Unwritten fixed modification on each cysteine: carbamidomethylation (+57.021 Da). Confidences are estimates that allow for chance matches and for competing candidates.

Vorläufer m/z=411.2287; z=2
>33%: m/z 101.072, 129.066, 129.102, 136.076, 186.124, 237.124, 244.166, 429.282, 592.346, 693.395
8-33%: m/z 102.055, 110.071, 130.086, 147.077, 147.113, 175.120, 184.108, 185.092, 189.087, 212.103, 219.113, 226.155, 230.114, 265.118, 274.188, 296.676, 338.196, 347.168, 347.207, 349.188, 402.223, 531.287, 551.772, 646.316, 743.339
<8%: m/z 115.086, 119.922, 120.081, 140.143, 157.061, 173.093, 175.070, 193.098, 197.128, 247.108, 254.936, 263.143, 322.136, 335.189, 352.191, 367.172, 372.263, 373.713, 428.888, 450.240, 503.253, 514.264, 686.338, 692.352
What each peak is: a2 (101.072), b2 (129.066), y1-H2O (129.102), y1-NH3 (130.086), Y immonium (136.076), y1 (147.113), int(AT) (173.093), int(GK) (186.124), b3-H2O (212.103), y2-H2O (226.155), b3 (230.114), int(TY-CO) (237.124), y2 (244.166), int(TY-H2O) (247.108), int(TY) (265.118), y5^2+ (296.676), y6-H2O^2+ (338.196), int(YGK) (349.188), y3 (372.263), y7-H2O^2+ (373.713), precursor-H2O^2+ (402.223), y4 (429.282), y5 (592.346), y6 (693.395)
Ranking:
#1 GATYGKPK - very strong, 99%
Modifications: none
Chemical formula: C37H60N10O11
Calculated monoisotopic mass: 820.4443 Da
Precursor mass error: -1.8 ppm
Cleavages seen: 6 of 7
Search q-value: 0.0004
Stretches of unproven order: G1-A2

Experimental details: Enzymatic digestion was performed using trypsin. Acquisition details: instrument Q Exactive, fragmentation HCD.